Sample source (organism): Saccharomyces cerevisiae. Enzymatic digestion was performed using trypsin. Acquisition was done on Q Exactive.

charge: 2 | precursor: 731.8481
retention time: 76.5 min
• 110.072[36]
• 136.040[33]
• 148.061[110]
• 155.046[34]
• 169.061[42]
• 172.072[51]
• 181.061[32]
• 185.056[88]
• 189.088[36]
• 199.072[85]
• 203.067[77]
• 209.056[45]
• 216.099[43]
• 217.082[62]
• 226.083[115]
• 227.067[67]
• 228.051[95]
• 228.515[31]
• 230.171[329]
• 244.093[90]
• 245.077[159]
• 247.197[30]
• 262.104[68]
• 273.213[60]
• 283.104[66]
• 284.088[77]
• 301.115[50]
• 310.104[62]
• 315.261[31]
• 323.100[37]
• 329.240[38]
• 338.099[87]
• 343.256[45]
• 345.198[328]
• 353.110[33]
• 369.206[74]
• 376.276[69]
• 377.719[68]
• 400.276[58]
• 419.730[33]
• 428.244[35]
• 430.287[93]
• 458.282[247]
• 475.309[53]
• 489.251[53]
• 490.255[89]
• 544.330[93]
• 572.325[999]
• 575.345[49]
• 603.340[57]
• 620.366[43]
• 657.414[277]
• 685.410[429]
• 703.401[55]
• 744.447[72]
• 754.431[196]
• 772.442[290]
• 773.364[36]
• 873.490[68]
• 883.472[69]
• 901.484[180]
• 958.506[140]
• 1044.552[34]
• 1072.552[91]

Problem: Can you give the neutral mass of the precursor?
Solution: 1461.682 Da, the result of (m/z minus 1.00728) times 2.

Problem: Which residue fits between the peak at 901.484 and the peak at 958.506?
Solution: That is a gap of 57.022, so it matches glycine (G) (residue mass 57.021).

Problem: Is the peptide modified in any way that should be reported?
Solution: Yes. Present: a TMT 6/10/11-plex tag on the N-terminus.

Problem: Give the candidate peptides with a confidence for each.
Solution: (tmt)-DINLSEGNENE
Confidence: very high

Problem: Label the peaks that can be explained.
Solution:
148.061 → y1
262.104 → y2
345.198 → b1
458.282 → b2
572.325 → b3
685.410 → b4
772.442 → b5
901.484 → b6
958.506 → b7
1072.552 → b8
244.093 → y2-H2O
245.077 → y2-NH3
754.431 → b5-H2O
883.472 → b6-H2O
430.287 → a2
544.330 → a3
657.414 → a4
744.447 → a5
873.490 → a6
1044.552 → a8
172.072 → GN internal
189.088 → SE-CO internal
199.072 → SE-H2O internal
217.082 → SE internal
283.104 → EGN-H2O internal
301.115 → EGN internal
230.171 → tag ion

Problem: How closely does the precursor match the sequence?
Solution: The m/z calculates to 731.8466, so the error is +2.1 ppm.